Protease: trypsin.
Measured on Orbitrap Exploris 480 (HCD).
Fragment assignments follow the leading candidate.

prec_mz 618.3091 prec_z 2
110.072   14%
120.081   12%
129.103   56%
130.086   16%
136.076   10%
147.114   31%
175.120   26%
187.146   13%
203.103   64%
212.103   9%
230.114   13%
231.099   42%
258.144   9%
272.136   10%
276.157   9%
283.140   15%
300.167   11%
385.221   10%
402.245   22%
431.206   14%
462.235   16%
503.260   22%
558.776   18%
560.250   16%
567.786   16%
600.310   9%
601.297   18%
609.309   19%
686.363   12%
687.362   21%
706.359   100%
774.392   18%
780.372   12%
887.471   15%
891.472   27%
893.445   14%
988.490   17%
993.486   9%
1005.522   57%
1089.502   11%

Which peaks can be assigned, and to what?
| m/z | ion |
|---|---|
| 147.114 | y1 |
| 276.157 | y2 |
| 462.235 | y3 |
| 609.309 | y4 |
| 706.359 | y5 |
| 891.472 | y7 |
| 1005.522 | y8 |
| 503.260 | y8++ |
| 567.786 | y9++ |
| 231.099 | b2 |
| 774.392 | b7 |
| 1089.502 | b9 |
| 129.103 | y1-H2O |
| 130.086 | y1-NH3 |
| 258.144 | y2-H2O |
| 988.490 | y8-NH3 |
| 558.776 | y9-H2O++ |
| 203.103 | a2 |
| 300.167 | int NGK |
| 560.250 | int PFWE |
| 120.081 | immonium F |

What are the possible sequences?
#1 TENGKPFWEK (confidence 99%)

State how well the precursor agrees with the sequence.
The error is +4.4 ppm relative to the theoretical m/z of 618.3064.

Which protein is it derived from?
ABC transporter substrate-binding protein (C3Y92_03725, A0A4P6HKJ3, Solidesulfovibrio carbinolicus), residues 395 to 404.

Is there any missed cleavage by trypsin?
None.

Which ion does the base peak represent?
It is y5 at m/z 706.359: the last 5 residues (PFWEK), charge 1+.